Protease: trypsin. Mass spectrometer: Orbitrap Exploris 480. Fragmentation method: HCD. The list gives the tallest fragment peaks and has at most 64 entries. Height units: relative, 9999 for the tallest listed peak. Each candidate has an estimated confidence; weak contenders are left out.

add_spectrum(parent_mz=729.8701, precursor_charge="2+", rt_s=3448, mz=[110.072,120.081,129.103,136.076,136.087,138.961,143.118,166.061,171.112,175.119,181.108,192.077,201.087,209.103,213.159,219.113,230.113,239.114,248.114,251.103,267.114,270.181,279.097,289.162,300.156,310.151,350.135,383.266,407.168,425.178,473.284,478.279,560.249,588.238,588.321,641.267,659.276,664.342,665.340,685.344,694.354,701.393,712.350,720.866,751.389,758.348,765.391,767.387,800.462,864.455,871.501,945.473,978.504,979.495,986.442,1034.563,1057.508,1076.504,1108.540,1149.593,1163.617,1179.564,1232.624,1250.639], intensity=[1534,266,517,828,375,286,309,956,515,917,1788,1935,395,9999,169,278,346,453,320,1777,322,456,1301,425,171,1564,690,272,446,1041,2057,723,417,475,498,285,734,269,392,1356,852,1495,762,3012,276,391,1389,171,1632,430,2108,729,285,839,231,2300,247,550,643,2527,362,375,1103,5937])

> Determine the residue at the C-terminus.
The residue is arginine (R).

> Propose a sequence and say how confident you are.
AHTDYAVLDALGGR (99%)

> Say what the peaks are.
175.119	y1
289.162	y3
473.284	y5
701.393	y7
800.462	y8
871.501	y9
1034.563	y10
1149.593	y11
1250.639	y12
694.354	y13++
209.103	b2
310.151	b3
425.178	b4
588.238	b5
659.276	b6
758.348	b7
1232.624	y12-H2O
685.344	y13-H2O++
407.168	b4-H2O
641.267	b6-H2O
181.108	a2
560.249	a5
720.866	parent-H2O++
143.118	AV-CO internal
171.112	AV internal
213.159	VL internal
239.114	HT internal
251.103	DY-CO internal
279.097	DY internal
300.156	LDA internal
350.135	DYA internal
110.072	Imm-H
136.076	Imm-Y

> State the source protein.
Pseudouridine synthase (Pden_0790, A1B058), residues 227 to 240.

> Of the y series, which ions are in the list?
y1, y3, y5, y7, y8, y9, y10, y11, y12 and y13.